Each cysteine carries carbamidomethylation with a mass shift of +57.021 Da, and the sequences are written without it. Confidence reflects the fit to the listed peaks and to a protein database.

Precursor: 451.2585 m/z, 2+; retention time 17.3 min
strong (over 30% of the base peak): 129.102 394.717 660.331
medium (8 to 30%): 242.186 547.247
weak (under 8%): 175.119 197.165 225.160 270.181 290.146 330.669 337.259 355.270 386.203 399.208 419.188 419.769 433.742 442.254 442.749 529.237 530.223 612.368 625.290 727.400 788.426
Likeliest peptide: LKLQEDR
Confidence in the match: secure, 99%
Not ruled out: none
Modified residues: none; Molecular formula: C38H68N12O13; Calculated monoisotopic mass: 900.5029 Da; Precursor mass error: -0.5 ppm; Bond coverage: 6 of 6; Residues whose order the peaks leave open: none
Assigned peaks: 175.119: y1 | 225.160: b2-NH3 | 242.186: b2 | 290.146: y2 | 330.669: y5²⁺ | 337.259: b3-H2O | 355.270: b3 | 386.203: y6-NH3²⁺ | 394.717: y6²⁺ | 419.188: y3 | 442.254: parent-H2O²⁺ | 442.749: parent-NH3²⁺ | 529.237: y4-H2O | 530.223: y4-NH3 | 547.247: y4 | 612.368: b5 | 660.331: y5 | 727.400: b6 | 788.426: y6

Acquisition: Recorded for this sample: run type: standard. MS2 fragmentation method: HCD. The sample consists of synthetic peptides.